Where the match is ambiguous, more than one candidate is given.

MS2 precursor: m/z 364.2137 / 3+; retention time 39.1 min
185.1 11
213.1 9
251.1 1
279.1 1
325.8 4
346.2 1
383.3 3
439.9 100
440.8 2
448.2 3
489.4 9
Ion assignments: y6^2 383.3; y7^2 +I 439.9; y8^2 +V 489.4; b2 +LV 213.1
Call: LVIDFEAKR
Probability: 0.99
Mods: none | Formula: C50H83N13O14 | Monoisotopic mass: 1089.6182 Da | Precursor error: +0.9 ppm | Explained intensity: 83% | Observed mass: 1089.619 Da

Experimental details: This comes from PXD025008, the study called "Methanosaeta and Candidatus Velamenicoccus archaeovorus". Digested with trypsin. Run on LTQ Orbitrap Velos, fragmented with CID. MS2 resolution: low (0.5 m/z tolerance).